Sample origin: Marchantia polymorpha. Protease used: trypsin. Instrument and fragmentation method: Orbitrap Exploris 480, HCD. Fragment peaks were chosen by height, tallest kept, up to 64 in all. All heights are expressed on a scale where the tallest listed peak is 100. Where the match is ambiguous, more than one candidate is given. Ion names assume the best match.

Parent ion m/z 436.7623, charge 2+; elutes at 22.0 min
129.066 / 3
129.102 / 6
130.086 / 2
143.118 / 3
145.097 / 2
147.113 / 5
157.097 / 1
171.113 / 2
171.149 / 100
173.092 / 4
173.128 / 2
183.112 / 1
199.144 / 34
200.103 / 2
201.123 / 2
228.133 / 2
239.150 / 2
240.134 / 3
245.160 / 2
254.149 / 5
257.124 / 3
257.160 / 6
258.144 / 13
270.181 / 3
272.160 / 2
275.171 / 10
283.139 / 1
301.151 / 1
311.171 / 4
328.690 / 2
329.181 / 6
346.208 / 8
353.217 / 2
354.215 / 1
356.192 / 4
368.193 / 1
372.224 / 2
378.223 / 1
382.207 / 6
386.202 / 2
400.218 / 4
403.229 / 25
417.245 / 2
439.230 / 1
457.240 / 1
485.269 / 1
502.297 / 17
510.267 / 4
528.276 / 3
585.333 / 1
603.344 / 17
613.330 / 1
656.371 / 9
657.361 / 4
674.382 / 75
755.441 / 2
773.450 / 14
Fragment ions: {"y1+": 147.11, "y2+": 275.17, "y3+": 346.21, "y4+": 403.23, "y5+": 502.30, "y6+": 603.34, "y7+": 674.38, "y8+": 773.45, "b2+": 199.14, "b3+": 270.18, "y1-H2O+": 129.10, "y1-NH3+": 130.09, "y2-H2O+": 257.16, "y2-NH3+": 258.14, "y3-NH3+": 329.18, "y4-NH3+": 386.20, "y5-NH3+": 485.27, "y6-H2O+": 585.33, "y7-H2O+": 656.37, "y7-NH3+": 657.36, "y7-H2O++": 328.69, "y8-H2O+": 755.44, "y8-H2O++": 378.22, "b4-H2O+": 353.22, "a2+": 171.15, "internal GA": 129.07, "internal VA-CO": 143.12, "internal AT-CO": 145.10, "internal VG": 157.10, "internal VA": 171.11, "internal AT": 173.09, "internal TV-CO": 173.13, "internal TV-H2O": 183.11, "internal AQ": 200.10, "internal TV": 201.12, "internal VGA": 228.13, "internal VAT-H2O": 254.15, "internal GAQ": 257.12, "internal VAT": 272.16, "internal VGAQ": 356.19}
Sequence: VVATVGAQK 99%
Modifications: none; Elemental formula: C38H69N11O12; Precursor mass error: -3.1 ppm; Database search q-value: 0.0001; Precursor neutral mass: 871.510 Da